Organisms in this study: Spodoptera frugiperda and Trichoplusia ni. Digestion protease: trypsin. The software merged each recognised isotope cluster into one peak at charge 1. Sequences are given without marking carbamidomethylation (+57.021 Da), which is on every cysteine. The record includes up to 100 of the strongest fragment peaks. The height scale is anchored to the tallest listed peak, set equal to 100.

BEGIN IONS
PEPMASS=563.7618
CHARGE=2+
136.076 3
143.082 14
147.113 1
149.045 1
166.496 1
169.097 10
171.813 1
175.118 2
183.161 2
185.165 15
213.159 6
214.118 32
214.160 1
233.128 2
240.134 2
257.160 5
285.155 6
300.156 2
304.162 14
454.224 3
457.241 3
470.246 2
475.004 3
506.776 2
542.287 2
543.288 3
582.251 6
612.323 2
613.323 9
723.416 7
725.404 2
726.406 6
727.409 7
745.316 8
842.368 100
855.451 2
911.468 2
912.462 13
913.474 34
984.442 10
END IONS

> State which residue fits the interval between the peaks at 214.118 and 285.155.
The gap equals 71.037 and corresponds to alanine (A), which has a residue mass of 71.037.

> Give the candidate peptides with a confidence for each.
AAAAPYYDER, 99%

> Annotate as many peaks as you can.
842.368 = y6 | 214.118 = b3 | 143.082 = b2 | 304.162 = y2 | 984.442 = y8 | 169.097 = internal AP | 745.316 = y5 | 582.251 = y4 | 285.155 = b4 | 257.160 = a4 | 136.076 = imm(Y) | 240.134 = internal AAP | 175.118 = y1

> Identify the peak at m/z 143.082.
Ion b2 is the peak at m/z 143.082: the first 2 residues (AA), charge 1+.

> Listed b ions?
b2, b3 and b4.

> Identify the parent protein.
Cleavage and polyadenylation specificity factor subunit 6 (LOC113500207, A0A7E5W943, Trichoplusia ni), residues 712 to 721.